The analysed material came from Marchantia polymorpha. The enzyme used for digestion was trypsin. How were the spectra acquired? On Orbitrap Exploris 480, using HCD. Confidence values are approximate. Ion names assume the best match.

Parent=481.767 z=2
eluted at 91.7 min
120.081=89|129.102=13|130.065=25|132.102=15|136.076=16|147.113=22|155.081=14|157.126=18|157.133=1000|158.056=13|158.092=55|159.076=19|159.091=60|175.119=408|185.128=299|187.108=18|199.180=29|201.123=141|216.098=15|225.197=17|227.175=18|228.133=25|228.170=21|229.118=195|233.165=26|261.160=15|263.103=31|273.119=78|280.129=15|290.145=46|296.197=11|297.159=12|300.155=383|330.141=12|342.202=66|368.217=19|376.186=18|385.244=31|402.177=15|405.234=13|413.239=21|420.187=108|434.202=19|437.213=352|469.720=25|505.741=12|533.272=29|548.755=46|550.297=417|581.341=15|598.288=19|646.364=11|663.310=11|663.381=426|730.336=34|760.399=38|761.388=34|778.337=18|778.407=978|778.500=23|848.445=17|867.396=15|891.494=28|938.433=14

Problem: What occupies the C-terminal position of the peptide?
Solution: Arginine, symbol R.

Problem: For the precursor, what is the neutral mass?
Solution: With 1.00728 as the proton mass, (m/z − 1.00728) × 2 = 961.519 Da.

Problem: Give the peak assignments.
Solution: 120.081 F immonium | 157.133 a2 | 158.092 y1-NH3 | 175.119 y1 | 185.128 b2 | 199.180 int LI-CO | 201.123 int LD-CO | 227.175 int LI | 229.118 int LD | 233.165 int IF-CO | 261.160 int IF | 263.103 int FD | 273.119 y2-NH3 | 290.145 y2 | 300.155 b3 | 342.202 int LDL | 376.186 int IFD | 385.244 a4 | 413.239 b4 | 420.187 y3-NH3 | 437.213 y3 | 533.272 y4-NH3 | 550.297 y4 | 663.381 y5 | 760.399 y6-H2O | 761.388 y6-NH3 | 778.407 y6 | 891.494 y7

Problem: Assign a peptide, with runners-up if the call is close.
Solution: ALDLIFDR (confident)

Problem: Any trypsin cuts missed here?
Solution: No.

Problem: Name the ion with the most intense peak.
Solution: Peak at m/z 157.133, assigned a2: the first 2 residues (AL), charge 1+, minus CO.